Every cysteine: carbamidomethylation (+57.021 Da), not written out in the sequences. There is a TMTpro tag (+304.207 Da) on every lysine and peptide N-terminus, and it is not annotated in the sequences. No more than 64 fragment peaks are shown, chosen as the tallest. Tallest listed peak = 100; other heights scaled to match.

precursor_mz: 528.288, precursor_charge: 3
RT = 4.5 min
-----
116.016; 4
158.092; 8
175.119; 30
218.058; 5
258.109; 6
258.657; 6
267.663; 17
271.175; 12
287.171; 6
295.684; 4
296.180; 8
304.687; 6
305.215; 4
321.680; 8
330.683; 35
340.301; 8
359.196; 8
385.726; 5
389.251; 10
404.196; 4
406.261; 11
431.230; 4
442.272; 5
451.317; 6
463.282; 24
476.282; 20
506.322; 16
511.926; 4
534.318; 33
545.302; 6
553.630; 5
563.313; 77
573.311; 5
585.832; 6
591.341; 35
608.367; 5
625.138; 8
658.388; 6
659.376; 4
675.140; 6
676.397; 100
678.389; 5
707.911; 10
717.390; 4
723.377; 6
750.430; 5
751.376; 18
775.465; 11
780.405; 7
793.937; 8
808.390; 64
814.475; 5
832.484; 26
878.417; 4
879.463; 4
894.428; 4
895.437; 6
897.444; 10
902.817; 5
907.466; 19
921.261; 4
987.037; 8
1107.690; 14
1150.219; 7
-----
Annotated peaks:
175.119	y1
389.251	y3
476.282	y4
563.313	y5
676.397	y6
775.465	y7
832.484	y8
406.261	b1
463.282	b2
534.318	b3
591.341	b4
751.376	b5
808.390	b6
907.466	b7
158.092	y1-NH3
271.175	y2-NH3
545.302	y5-H2O
658.388	y6-H2O
659.376	y6-NH3
814.475	y8-H2O
506.322	a3
723.377	a5
879.463	a7
218.058	int. GC
305.215	tag ion
Proposed sequence: TGAGCGVLSSTLR (confident, 99%)
Modifications: only the fixed ones
Chemical formula: C59[13C]7H116N18[15N]2O22S
Share of listed intensity explained: 66%
Backbone bonds with an ion: 11 of 12
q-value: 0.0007
Protein: Ribonuclease inhibitor (RNH1, P13489)
Observed mass: 1581.842 Da

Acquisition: Organism: Homo sapiens. Experimental condition: run type: fraction series; material: spinal cord tissue; extract: high-pH reversed-phase peptide fraction; fraction: 86. The peptides result from digestion with trypsin. Instrument: Orbitrap Astral; fragmentation: HCD.